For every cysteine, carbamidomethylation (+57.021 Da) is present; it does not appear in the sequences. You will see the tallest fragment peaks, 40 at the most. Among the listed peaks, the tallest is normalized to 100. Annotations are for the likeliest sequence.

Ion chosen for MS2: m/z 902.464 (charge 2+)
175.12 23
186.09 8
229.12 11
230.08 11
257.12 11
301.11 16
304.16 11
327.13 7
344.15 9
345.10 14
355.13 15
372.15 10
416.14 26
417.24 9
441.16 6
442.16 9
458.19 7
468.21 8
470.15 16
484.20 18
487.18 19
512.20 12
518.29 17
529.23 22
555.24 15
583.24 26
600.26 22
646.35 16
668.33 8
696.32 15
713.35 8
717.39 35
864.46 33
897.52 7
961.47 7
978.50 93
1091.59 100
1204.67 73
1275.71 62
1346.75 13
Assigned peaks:
175.12	y1 +R
304.16	y2 +E
417.24	y3 +L
518.29	y4 +T
646.35	y5 +Q
717.39	y6 +A
864.46	y7 +F
978.50	y8 +N
1091.59	y9 +L
1204.67	y10 +L
1275.71	y11 +A
1346.75	y12 +A
229.12	b2 +LD
344.15	b3 +D
458.19	b4 +N
529.23	b5 +A
600.26	b6 +A
713.35	b7 +L
961.47	y8-NH3
441.16	b4-NH3
512.20	b5-NH3
583.24	b6-NH3
696.32	b7-NH3
186.09	internal NA
230.08	internal DN
257.12	internal NAA
301.11	internal DNA
345.10	internal DDN
372.15	internal DNAA
416.14	internal DDNA
Best hit: LDDNAALLNFAQTLER
Certainty: 0.99
Modifications: none
Chemical formula: C78H126N22O27
Source protein: Isocitrate dehydrogenase [NADP] (Pden_2961, A1B6A1)
Observed mass: 1802.913 Da

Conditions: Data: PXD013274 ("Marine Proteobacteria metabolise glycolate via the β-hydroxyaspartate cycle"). The sample was sourced from Paracoccus denitrificans PD1222. Proteolysis was carried out with trypsin. Recorded on Q Exactive.